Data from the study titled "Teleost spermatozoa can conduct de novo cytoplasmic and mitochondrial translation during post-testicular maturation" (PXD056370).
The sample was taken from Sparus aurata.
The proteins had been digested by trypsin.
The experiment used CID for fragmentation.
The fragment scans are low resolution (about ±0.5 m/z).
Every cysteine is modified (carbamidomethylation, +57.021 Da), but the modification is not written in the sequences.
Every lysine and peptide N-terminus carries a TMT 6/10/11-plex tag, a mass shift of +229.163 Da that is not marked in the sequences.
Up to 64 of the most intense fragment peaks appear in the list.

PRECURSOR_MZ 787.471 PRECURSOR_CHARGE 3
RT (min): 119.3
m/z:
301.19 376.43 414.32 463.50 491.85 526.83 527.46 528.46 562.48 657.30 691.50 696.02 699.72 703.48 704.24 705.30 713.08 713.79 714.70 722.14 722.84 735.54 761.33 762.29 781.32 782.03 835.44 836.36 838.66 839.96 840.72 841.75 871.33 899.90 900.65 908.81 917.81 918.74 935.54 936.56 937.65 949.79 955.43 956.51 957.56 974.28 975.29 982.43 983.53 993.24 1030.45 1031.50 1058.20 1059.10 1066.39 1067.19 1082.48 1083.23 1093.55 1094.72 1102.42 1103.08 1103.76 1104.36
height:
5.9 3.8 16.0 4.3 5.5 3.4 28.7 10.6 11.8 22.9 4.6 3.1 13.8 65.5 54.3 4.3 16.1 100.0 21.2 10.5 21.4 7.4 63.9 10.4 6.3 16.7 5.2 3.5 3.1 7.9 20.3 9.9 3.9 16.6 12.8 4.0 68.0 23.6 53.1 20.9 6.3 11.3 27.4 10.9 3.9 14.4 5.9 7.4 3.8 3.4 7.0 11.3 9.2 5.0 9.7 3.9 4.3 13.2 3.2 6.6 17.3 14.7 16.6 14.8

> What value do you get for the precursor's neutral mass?
Neutral mass = 3 × (m/z − 1.00728) = 2359.391 Da.

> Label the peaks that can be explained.
y1 = 376.43 | y3 = 562.48 | y4 = 691.50 | y5 = 838.66 | y6 = 935.54 | y8^2+ = 703.48 | y9^2+ = 761.33 | y12^2+ = 917.81 | y13^2+ = 974.28 | b1 = 301.19 | b2 = 414.32 | b3 = 527.46 | b6 = 840.72 | b7 = 955.43 | b8^2+ = 657.30 | b9^2+ = 713.79 | b11^2+ = 835.44 | b12^2+ = 899.90 | b13^2+ = 949.79 | b14^2+ = 993.24 | b3 isotope = 528.46 | b6 isotope = 841.75 | y6 isotope = 936.56 | b7 isotope = 956.51

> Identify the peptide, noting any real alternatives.
- ALLPTDDKIPFEVSK | confident, 99%

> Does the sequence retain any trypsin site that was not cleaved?
n = 1; after K8.

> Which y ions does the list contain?
y1, y3, y4, y5, y6, y8, y9, y12 and y13.

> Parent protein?
Dynein axonemal heavy chain 1 (DNAH1, A0A671TK84), residues 72 to 86.